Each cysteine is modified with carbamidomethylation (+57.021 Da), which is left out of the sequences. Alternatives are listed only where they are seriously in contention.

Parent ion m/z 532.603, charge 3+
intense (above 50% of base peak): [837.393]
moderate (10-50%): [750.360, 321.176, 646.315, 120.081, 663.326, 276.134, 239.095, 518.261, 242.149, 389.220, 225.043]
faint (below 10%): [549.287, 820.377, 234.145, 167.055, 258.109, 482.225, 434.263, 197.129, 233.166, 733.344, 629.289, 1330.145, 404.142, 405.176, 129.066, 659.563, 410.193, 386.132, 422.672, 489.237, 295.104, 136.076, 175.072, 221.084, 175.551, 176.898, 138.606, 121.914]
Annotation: imm. F = 120.081, b2 = 129.066, int SS = 175.072, y2 = 234.145, b3 = 242.149, int QE = 258.109, int FQ = 276.134, y3 = 321.176, b4 = 389.220, int SSND = 404.142, int FQE = 405.176, y8-H2O^2+ = 410.193, y4 = 434.263, int LFQE = 518.261, y5 = 549.287, b6-NH3 = 629.289, b6 = 646.315, y6 = 663.326, y7 = 750.360, y8 = 837.393
Top candidate: GALFQEISSNDISSK [0.99]
Theoretical neutral mass: 1594.7839 Da
Matched intensity: 74%
Bond coverage: 11 of 14
Protein: DNA repair endonuclease XPF (ERCC4, Q92889)
Location: 773-787
Precursor neutral mass: 1594.787 Da
Order taken from the database: G1-A2, Q5-E6, S14-K15

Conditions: Organism(s): Homo sapiens. Digestion: trypsin. Precursor fragmentation: HCD.